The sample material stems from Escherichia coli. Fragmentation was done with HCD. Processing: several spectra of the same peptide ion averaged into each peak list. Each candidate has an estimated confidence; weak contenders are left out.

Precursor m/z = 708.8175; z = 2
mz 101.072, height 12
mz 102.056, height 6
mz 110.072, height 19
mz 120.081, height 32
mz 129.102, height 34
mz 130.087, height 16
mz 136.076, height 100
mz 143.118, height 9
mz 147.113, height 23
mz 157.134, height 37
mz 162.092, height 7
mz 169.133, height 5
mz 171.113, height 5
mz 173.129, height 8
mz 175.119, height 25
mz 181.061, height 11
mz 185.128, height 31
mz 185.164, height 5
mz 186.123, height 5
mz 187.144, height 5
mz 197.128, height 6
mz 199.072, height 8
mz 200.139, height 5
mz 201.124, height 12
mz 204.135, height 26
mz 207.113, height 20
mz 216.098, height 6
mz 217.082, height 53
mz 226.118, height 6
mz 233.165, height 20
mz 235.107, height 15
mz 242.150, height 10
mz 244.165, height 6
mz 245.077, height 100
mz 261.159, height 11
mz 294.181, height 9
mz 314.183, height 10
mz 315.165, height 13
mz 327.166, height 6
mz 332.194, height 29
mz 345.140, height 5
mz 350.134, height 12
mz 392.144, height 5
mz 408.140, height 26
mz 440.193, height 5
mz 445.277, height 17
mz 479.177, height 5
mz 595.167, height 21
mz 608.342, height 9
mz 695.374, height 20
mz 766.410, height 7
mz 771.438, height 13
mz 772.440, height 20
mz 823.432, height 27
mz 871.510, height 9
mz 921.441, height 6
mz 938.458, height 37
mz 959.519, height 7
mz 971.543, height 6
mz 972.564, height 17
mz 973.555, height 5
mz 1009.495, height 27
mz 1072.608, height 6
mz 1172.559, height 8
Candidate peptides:
1) DEF(+15.99)ADGASYLQGK - secure, 99%
Mods: oxidation on F3 | Molecular formula: C61H89N15O24 | Monoisotopic mass: 1415.6205 Da | Backbone bonds with an ion: 11 of 12 | Protein match: Ketol-acid reductoisomerase (NADP(+)) (ilvC, P05793) | Organism: Escherichia coli | Order taken from the database: D1-E2
What each peak is:
mz 101.072, height 12, id immonium Q
mz 102.056, height 6, id immonium E
mz 110.072, height 19, id none
mz 120.081, height 32, id immonium F
mz 129.102, height 34, id y1-H2O
mz 130.087, height 16, id y1-NH3
mz 136.076, height 100, id immonium Y
mz 143.118, height 9, id none
mz 147.113, height 23, id y1
mz 157.134, height 37, id none
mz 162.092, height 7, id none
mz 169.133, height 5, id none
mz 171.113, height 5, id none
mz 173.129, height 8, id none
mz 175.119, height 25, id none
mz 181.061, height 11, id none
mz 185.128, height 31, id none
mz 185.164, height 5, id none
mz 186.123, height 5, id y2-H2O
mz 187.144, height 5, id none
mz 197.128, height 6, id none
mz 199.072, height 8, id none
mz 200.139, height 5, id none
mz 201.124, height 12, id none
mz 204.135, height 26, id y2
mz 207.113, height 20, id internal-F(+15.99)A-CO
mz 216.098, height 6, id internal-GAS
mz 217.082, height 53, id a2
mz 226.118, height 6, id none
mz 233.165, height 20, id none
mz 235.107, height 15, id internal-F(+15.99)A
mz 242.150, height 10, id internal-LQ
mz 244.165, height 6, id none
mz 245.077, height 100, id b2
mz 261.159, height 11, id none
mz 294.181, height 9, id none
mz 314.183, height 10, id y3-H2O
mz 315.165, height 13, id y3-NH3
mz 327.166, height 6, id none
mz 332.194, height 29, id y3
mz 345.140, height 5, id none
mz 350.134, height 12, id internal-F(+15.99)AD
mz 392.144, height 5, id none
mz 408.140, height 26, id b3
mz 440.193, height 5, id none
mz 445.277, height 17, id y4
mz 479.177, height 5, id b4
mz 595.167, height 21, id none
mz 608.342, height 9, id y5
mz 695.374, height 20, id y6
mz 766.410, height 7, id y7
mz 771.438, height 13, id none
mz 772.440, height 20, id none
mz 823.432, height 27, id y8
mz 871.510, height 9, id none
mz 921.441, height 6, id none
mz 938.458, height 37, id y9
mz 959.519, height 7, id none
mz 971.543, height 6, id none
mz 972.564, height 17, id none
mz 973.555, height 5, id none
mz 1009.495, height 27, id y10
mz 1072.608, height 6, id none
mz 1172.559, height 8, id y11